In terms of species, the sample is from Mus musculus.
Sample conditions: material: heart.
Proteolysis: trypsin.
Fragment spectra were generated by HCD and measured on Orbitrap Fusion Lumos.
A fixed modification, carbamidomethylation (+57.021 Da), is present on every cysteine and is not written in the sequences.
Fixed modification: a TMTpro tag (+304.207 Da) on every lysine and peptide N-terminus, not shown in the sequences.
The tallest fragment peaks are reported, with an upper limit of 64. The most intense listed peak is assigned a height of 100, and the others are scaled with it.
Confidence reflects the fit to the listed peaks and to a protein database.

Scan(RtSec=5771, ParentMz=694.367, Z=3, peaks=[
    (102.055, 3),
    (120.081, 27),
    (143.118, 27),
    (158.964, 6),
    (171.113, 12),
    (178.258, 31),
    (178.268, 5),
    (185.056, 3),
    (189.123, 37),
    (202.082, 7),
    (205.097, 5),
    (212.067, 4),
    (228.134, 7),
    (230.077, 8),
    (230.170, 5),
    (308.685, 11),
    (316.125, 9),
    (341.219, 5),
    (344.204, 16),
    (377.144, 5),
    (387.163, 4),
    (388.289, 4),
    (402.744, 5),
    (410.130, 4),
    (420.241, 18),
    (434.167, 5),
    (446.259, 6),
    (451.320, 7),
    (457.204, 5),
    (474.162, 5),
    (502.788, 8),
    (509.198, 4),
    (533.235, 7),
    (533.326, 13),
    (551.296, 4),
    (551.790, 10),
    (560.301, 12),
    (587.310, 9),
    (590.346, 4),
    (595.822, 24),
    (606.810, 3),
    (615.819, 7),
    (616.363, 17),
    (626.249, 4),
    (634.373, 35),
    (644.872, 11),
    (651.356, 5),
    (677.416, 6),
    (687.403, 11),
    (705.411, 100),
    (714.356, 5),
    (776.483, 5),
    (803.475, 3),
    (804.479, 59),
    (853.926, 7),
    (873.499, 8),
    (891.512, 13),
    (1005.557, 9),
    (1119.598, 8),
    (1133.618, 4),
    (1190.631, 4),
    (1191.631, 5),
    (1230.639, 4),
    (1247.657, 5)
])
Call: DLTAVSNNAGVDNFGLGL
Probability: 99%
Modifications: only the fixed ones
Calculated mass: 2080.0761 Da
Backbone bonds with an ion: 11 of 17
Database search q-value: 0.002
What each peak is:
imm. F	120.081
y2-H2O+	171.113
y2+	189.123
int(SN)	202.082
int(FG)	205.097
int(AGV)	228.134
int(DN)	230.077
int(SNN)	316.125
y4-H2O+	341.219
int(DNF)	377.144
int(SNNA)	387.163
b1+	420.241
int(DNFG)	434.167
b2+	533.326
b3-H2O+	616.363
b3+	634.373
a4+	677.416
b4-H2O+	687.403
b4+	705.411
a5+	776.483
b5+	804.479
b6-H2O+	873.499
b6+	891.512
b7+	1005.557
b8+	1119.598
b9+	1190.631
b9+ 13C	1191.631
b10-NH3+	1230.639
b10+	1247.657